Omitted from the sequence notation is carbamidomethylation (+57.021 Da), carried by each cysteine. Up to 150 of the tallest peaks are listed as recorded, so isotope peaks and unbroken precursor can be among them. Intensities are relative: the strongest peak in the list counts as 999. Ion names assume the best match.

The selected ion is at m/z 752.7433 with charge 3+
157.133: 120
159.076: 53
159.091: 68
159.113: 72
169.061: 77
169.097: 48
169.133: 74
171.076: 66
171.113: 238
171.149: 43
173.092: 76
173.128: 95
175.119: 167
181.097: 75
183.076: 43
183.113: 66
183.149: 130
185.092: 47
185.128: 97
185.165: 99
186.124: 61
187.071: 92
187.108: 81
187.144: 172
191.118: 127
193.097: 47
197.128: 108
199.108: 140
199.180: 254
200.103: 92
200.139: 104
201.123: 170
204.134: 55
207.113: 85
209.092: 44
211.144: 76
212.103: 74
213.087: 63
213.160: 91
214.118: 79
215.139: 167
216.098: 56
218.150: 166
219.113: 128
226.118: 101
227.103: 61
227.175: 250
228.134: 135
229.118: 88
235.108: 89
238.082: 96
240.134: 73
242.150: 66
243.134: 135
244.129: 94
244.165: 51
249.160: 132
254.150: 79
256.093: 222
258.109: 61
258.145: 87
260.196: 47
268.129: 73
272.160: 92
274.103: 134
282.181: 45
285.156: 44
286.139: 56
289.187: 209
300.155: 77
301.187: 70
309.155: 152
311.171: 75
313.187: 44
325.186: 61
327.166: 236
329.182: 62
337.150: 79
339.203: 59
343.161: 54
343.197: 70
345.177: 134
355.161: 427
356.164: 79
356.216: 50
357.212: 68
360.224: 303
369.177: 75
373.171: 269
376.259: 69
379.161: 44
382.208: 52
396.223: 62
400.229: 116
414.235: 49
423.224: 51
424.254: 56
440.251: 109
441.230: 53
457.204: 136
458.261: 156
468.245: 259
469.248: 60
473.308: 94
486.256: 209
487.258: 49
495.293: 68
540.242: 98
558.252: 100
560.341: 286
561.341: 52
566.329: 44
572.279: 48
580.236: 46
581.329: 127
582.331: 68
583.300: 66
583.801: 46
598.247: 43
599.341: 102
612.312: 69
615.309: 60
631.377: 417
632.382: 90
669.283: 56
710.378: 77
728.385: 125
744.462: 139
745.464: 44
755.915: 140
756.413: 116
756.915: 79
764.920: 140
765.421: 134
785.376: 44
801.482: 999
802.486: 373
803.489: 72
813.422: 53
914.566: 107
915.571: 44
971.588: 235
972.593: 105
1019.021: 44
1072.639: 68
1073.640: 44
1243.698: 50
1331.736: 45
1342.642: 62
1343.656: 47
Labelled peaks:
- 218.150: y2 +AK
- 289.187: y3 +A
- 360.224: y4 +A
- 473.308: y5 +I
- 560.341: y6 +S
- 631.377: y7 +A
- 744.462: y8 +L
- 801.482: y9 +G
- 914.566: y10 +I
- 971.588: y11 +G
- 1072.639: y12 +T
- 1243.698: y14 +GN
- 764.920: y17++ +PTS
- 187.071: b2 +EG
- 274.103: b3 +S
- 373.171: b4 +V
- 486.256: b5 +I
- 599.341: b6 +I
- 728.385: b7 +E
- 1342.642: b14
- 200.139: y2-H2O
- 201.123: y2-NH3
- 272.160: y3-NH3
- 343.197: y4-NH3
- 755.915: y17-H2O++
- 169.061: b2-H2O
- 256.093: b3-H2O
- 355.161: b4-H2O
- 468.245: b5-H2O
- 581.329: b6-H2O
- 710.378: b7-H2O
- 159.076: a2
- 345.177: a4
- 458.261: a5
- 157.133: LA-CO internal
- 159.113: SV-CO internal
- 169.097: SV-H2O internal
- 171.113: GI internal
- 181.097: PT-H2O internal
- 185.128: LA internal
- 185.165: VI-CO internal
- 187.108: SV internal
- 199.108: PT internal
- 199.180: II-CO internal
- 209.092: EP-H2O internal
- 213.160: VI internal
- 214.118: AAA internal
- 215.139: IE-CO internal
- 216.098: NT internal
- 226.118: GSV-H2O internal
- 227.103: EP internal
- 227.175: II internal
- 228.134: GIG internal
- 242.150: GLA internal
- 243.134: IE internal
- 244.129: GSV internal
- 268.129: PTS-H2O internal
- 286.139: PTS internal
- 329.182: TGIG internal
- 343.161: PTSG internal
- 356.216: IIE internal
- 357.212: GSVI internal
- 457.204: PTSGN internal
- 558.252: PTSGNT internal
- 356.164: b4-H2O iso1
- 469.248: b5-H2O iso1
- 487.258: b5 iso1
- 561.341: y6 iso1
- 582.331: b6-H2O iso1
- 632.382: y7 iso1
- 745.464: y8 iso1
- 756.413: y17-H2O++ iso1
- 756.915: y17-H2O++ iso2
- 765.421: y17++ iso1
- 802.486: y9 iso1
- 803.489: y9 iso2
- 915.571: y10 iso1
- 972.593: y11 iso1
- 1073.640: y12 iso1
- 1343.656: b14 iso1
Proposed peptide: EGSVIIEPTSGNTGIGLASIAAAK (99%)
Elemental formula: C97H166N26O35
Theoretical neutral mass: 2255.2009 Da
Intensity explained: 67%
Cleavages seen: 18 of 23
Protein: cysteine synthase (cysK, C7GAZ8)
Position in protein: 66-89
Organism: Roseburia intestinalis
Order not fixed by the main ion series: E1-G2, P8-S10, G11-N12, A23-K24

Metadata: Origin (species): Roseburia intestinalis L1-82. Sample conditions: strain: L1-82; genome: PRJNA30005; medium: YCFA with 0.5% glucose; time: mid-exponential phase. Digestion enzyme: trypsin. Measured on Q Exactive (HCD).